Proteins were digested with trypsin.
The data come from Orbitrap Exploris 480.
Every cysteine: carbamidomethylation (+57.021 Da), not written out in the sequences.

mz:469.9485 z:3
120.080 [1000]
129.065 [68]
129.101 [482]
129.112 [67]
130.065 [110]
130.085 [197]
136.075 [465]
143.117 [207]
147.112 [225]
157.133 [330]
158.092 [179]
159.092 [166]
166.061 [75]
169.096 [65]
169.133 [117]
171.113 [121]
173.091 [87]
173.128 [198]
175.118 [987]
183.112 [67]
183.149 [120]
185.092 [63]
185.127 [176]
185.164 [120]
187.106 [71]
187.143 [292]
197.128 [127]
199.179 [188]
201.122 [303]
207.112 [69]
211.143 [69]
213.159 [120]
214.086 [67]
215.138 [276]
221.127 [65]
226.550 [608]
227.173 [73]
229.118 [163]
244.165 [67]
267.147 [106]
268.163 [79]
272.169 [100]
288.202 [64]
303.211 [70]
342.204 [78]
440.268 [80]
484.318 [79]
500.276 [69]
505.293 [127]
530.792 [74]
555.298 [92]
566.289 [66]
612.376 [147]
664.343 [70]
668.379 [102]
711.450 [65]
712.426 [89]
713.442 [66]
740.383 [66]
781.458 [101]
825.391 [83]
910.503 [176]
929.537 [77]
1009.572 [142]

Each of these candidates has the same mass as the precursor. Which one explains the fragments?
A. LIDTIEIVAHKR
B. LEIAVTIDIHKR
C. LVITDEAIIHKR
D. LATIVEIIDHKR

D. The matched b and y ions number 5 for A, 5 for B, 4 for C and 10 for D.

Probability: 0.99
Marked peaks: 129.112 Imm-R; 157.133 a2; 158.092 y1-NH3; 175.118 y1; 185.127 b2; 268.163 b3-H2O; 303.211 y2; 440.268 y3; 505.293 y8(2+); 555.298 y4; 668.379 y5; 781.458 y6; 910.503 y7; 1009.572 y8